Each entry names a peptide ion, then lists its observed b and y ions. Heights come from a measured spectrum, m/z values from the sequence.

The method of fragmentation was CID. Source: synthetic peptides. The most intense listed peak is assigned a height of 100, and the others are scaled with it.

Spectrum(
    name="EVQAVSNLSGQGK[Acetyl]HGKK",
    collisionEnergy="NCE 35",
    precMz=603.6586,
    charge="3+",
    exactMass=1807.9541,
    x=np.array([229.118, 235.148, 357.177, 428.214, 441.251, 484.767, 541.309, 598.331, 641.847, 691.381, 726.900, 728.357, 790.929, 831.932]),
    rel_int=np.array([1, 1, 1, 1, 1, 2, 2, 1, 100, 31, 39, 9, 21, 1]),
    assignment=["b2", "y4++", "b3", "b4", "y8++", "y9++", "y10++", "y11++", "y12++", "y13++", "y14++", "b7", "y15++", "b16++"]
)

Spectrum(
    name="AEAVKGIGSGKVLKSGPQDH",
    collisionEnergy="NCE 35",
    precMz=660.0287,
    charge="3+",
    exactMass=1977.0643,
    x=np.array([201.087, 271.104, 272.124, 371.193, 384.685, 399.162, 441.227, 490.762, 496.215, 499.287, 499.785, 549.319, 553.237, 554.809, 556.309, 583.320, 605.861, 626.836, 640.269, 655.347, 669.393, 711.889, 713.425, 726.414, 740.399, 741.936, 768.363, 804.447, 813.446, 853.981, 870.468, 881.448, 889.500, 912.005, 980.516, 998.563, 1097.631, 1165.632, 1210.715]),
    rel_int=np.array([9, 3, 18, 10, 1, 2, 3, 7, 8, 4, 4, 17, 14, 6, 6, 6, 11, 2, 39, 1, 12, 5, 10, 11, 79, 31, 17, 53, 7, 18, 4, 26, 20, 100, 10, 6, 3, 3, 3]),
    assignment=["b2", "y2", "b3", "b4", "y7++", "y3", "y8++", "y9++", "y4", "b5", "b11++", "b12++", "y5", "y10++", "b6", "y11++", "b13++", "y12++", "y6", "y13++", "b7", "y14++", "b15++", "b8", "y15++", "b16++", "y7", "y16++", "b9", "y17++", "b10", "y8", "y18++", "b19++", "y9", "b11", "b12", "y11", "b13"]
)

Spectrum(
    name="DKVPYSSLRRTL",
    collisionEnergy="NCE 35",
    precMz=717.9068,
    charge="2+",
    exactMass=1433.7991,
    x=np.array([343.198, 389.251, 440.250, 546.812, 596.346, 601.836, 603.314, 652.359, 660.393, 1092.616]),
    rel_int=np.array([4, 2, 1, 11, 3, 2, 10, 4, 100, 3]),
    assignment=["b3", "y3", "b4", "y9++", "y10++", "b10++", "b5", "b11++", "y11++", "y9"]
)

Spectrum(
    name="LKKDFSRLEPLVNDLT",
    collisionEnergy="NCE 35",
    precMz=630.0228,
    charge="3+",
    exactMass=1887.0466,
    x=np.array([242.186, 559.322, 664.390, 713.924, 771.425, 828.459, 885.001]),
    rel_int=np.array([2, 9, 4, 22, 9, 100, 87]),
    assignment=["b2", "b9++", "b11++", "b12++", "y7", "b14++", "b15++"]
)

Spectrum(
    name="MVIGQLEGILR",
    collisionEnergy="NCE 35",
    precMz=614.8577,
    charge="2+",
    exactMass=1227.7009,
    x=np.array([175.119, 231.116, 288.203, 344.200, 401.287, 443.261, 458.309, 499.803, 529.280, 549.338, 587.351, 642.364, 700.435, 771.407, 828.494, 885.515, 941.512, 998.599, 1054.597, 1097.668]),
    rel_int=np.array([2, 26, 19, 11, 8, 1, 35, 100, 12, 8, 40, 12, 36, 15, 20, 74, 13, 57, 7, 2]),
    assignment=["y1", "b2", "y2", "b3", "y3", "y8++", "y4", "y9++", "b5", "y10++", "y5", "b6", "y6", "b7", "y7", "y8", "b9", "y9", "b10", "y10"]
)

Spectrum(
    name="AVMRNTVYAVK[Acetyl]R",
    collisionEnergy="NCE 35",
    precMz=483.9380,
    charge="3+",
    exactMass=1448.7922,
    x=np.array([171.113, 175.119, 258.169, 337.176, 339.700, 345.224, 386.710, 444.293, 458.254, 468.242, 503.761, 515.330, 553.295, 574.830, 638.348, 640.351, 673.345, 678.393, 772.413, 777.462, 935.477]),
    rel_int=np.array([2, 2, 4, 8, 63, 8, 78, 15, 1, 19, 16, 19, 6, 1, 5, 11, 10, 100, 26, 3, 1]),
    assignment=["b2", "y1", "y4++", "b6++", "y5++", "y2", "b7++", "y3", "b4", "b8++", "b9++", "y4", "b10++", "y9++", "b11++", "y10++", "b6", "y5", "b7", "y6", "b8"]
)

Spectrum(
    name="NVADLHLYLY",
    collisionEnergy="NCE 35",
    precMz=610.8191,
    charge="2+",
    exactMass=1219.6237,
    x=np.array([182.081, 214.119, 285.156, 295.165, 400.183, 458.229, 463.740, 504.263, 513.267, 520.282, 553.798, 571.313, 650.326, 708.372, 763.410, 821.456, 926.473, 936.483, 1007.520, 1039.557]),
    rel_int=np.array([16, 15, 4, 39, 3, 3, 8, 1, 3, 49, 2, 5, 7, 5, 8, 5, 76, 11, 88, 100]),
    assignment=["y1", "b2", "b3", "y2", "b4", "y3", "b8++", "y8++", "b5", "b9++", "y9++", "y4", "b6", "y5", "b7", "y6", "b8", "y7", "y8", "b9"]
)

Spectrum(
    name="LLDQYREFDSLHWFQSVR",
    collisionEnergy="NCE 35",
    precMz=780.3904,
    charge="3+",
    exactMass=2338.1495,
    x=np.array([227.175, 274.187, 342.202, 361.219, 395.216, 459.738, 470.261, 480.246, 489.278, 533.272, 536.788, 580.304, 633.324, 634.301, 636.346, 637.817, 690.843, 711.352, 759.373, 789.425, 822.426, 852.412, 918.468, 925.947, 935.455, 959.485, 989.976, 999.484, 1033.492, 1056.998, 1065.536, 1072.569, 1083.026, 1113.540, 1159.601, 1180.563, 1267.595, 1274.628, 1380.679]),
    rel_int=np.array([1, 2, 2, 25, 1, 2, 3, 44, 13, 2, 4, 49, 5, 7, 69, 12, 3, 11, 50, 2, 100, 20, 5, 13, 6, 30, 5, 3, 5, 27, 5, 4, 7, 4, 5, 45, 8, 2, 29]),
    assignment=["b2", "y2", "b3", "y3", "b6++", "b7++", "b4", "y7++", "y4", "b8++", "y8++", "y9++", "b5", "b10++", "y5", "y10++", "b11++", "y11++", "b12++", "b6", "y6", "b13++", "b7", "b14++", "y14++", "y7", "b15++", "y15++", "b16++", "y16++", "b8", "y8", "b17++", "y17++", "y9", "b9", "b10", "y10", "b11"]
)